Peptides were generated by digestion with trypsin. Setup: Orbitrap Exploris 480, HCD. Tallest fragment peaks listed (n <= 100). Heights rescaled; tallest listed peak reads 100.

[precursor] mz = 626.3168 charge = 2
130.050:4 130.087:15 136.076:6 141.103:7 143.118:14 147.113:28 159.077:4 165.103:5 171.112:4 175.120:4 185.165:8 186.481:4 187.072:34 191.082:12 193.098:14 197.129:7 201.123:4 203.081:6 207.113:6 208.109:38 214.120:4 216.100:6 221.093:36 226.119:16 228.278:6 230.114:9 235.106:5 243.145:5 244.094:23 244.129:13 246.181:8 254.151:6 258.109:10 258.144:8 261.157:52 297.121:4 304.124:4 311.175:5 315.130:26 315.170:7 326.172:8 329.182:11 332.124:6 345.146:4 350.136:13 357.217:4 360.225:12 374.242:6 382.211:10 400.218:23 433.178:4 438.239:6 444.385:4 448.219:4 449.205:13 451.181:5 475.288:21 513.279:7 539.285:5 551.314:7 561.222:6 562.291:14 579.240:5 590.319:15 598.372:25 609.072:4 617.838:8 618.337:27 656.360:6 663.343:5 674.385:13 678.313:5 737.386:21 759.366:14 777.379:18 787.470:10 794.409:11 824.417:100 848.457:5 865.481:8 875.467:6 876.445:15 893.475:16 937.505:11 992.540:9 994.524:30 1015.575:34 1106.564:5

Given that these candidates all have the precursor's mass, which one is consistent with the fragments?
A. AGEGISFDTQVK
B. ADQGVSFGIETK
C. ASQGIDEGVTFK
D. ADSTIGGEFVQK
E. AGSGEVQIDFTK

Choice A, AGEGISFDTQVK.

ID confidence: 0.99
Peaks accounted for:
147.11,y(1)+
246.18,y(2)+
374.24,y(3)+
475.29,y(4)+
590.32,y(5)+
737.39,y(6)+
824.42,y(7)+
937.51,y(8)+
994.52,y(9)+
562.29,y(10)++
258.11,b(3)+
315.13,b(4)+
130.09,y(1)-NH3+
357.22,y(3)-NH3+
297.12,b(4)-H2O+
230.11,a(3)+
244.09,int. GEG
258.14,int. GIS
311.18,int. TQV-H2O
329.18,int. TQV
332.12,int. SFD-H2O
350.14,int. SFD
451.18,int. SFDT